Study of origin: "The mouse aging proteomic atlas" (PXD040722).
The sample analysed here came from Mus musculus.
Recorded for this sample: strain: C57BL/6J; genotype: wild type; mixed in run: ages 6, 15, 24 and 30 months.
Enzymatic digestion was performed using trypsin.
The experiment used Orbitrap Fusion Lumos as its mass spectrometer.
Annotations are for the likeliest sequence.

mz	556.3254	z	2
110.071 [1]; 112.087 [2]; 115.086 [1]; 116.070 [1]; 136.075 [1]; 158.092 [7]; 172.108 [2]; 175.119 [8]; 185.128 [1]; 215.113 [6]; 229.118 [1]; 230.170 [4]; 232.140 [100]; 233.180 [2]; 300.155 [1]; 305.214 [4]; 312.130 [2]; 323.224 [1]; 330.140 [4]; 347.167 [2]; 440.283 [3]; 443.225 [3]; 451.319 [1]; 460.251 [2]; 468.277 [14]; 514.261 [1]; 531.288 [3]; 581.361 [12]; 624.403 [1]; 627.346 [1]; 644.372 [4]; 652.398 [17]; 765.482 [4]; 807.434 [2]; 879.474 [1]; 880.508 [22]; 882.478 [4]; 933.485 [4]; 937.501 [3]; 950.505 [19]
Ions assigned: 232.140 [y2] | 880.508 [b5] | 652.398 [b3] | 468.277 [b1] | 581.361 [b2] | 175.119 [y1] | 158.092 [y1-NH3] | 215.113 [y2-NH3] | 644.372 [y6] | 765.482 [b4] | 305.214 [intact tag] | 330.140 [y3-NH3] | 443.225 [y4-NH3] | 440.283 [a1] | 531.288 [y5] | 347.167 [y3] | 112.087 [immonium R-NH3] | 460.251 [y4] | 514.261 [y5-NH3] | 136.075 [immonium Y] | 185.128 [internal LA] | 627.346 [y6-NH3] | 300.155 [internal ALN[+0.9840]] | 624.403 [a3] | 229.118 [internal LN[+0.9840]]
Candidate sequences: {"[+304.2071]-YLALN[+0.9840]GR": "secure, 99%"}
Precursor error: +0.4 ppm
Cleavages seen: 6 of 6
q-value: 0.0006
From protein: Myotilin (Myot, Q9JIF9)
Location: 461-467
Taxon: Mus musculus
Neutral mass: 1110.636 Da